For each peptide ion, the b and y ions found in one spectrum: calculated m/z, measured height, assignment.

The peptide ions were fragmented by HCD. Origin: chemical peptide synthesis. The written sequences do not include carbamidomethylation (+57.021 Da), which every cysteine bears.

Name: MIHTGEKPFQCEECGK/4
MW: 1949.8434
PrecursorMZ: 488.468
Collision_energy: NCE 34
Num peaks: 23
147.11 83 y1
204.13 64 y2
245.13 31 b2
364.16 100 y3
382.19 28 b3
391.64 8 y6++
483.24 12 b4
493.21 85 y4
521.26 14 b9++
569.58 26 y14+++
577.73 9 y9++
585.29 29 b10++
622.25 46 y5
641.78 10 y10++
669.30 31 b6
729.83 9 b12++
734.81 11 y12++
782.28 61 y6
785.34 37 y13++
797.40 10 b7
910.34 8 y7
1057.41 7 y8
1154.46 24 y9

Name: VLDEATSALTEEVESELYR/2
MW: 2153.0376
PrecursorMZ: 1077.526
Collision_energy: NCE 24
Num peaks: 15
175.12 50 y1
328.19 24 b3
451.27 23 y3
528.27 29 b5
667.34 29 y5
787.38 39 b8
796.38 48 y6
900.47 23 b9
1024.49 56 y8
1153.54 50 y9
1254.58 100 y10
1367.67 92 y11
1438.71 51 y12
1525.74 50 y13
1626.79 31 y14

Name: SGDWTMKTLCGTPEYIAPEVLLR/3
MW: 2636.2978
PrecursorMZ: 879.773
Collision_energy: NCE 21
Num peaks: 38
175.12 2 y1
260.09 2 b3
288.20 2 y2
363.73 13 y6++
399.25 4 y7++
401.29 2 y3
446.17 4 b4
500.36 1 y4
537.32 2 y9++
547.21 4 b5
590.76 2 b10++
650.37 100 y11++
669.79 12 b12++
678.26 3 b6
700.89 4 y12++
718.32 1 b13++
726.45 67 y6
729.40 1 y13++
782.84 13 b14++
797.49 59 y7
806.35 1 b7
809.42 3 y14++
864.37 20 b15++
907.40 4 b8
910.57 28 y8
920.92 10 b16++
956.43 8 b17++
980.53 2 y17++
1020.48 6 b9
1046.05 3 y18++
1073.64 13 y9
1096.58 4 y19++
1180.51 5 b10
1202.68 4 y10
1237.53 2 b11
1299.73 22 y11
1338.58 31 b12
1564.68 1 b14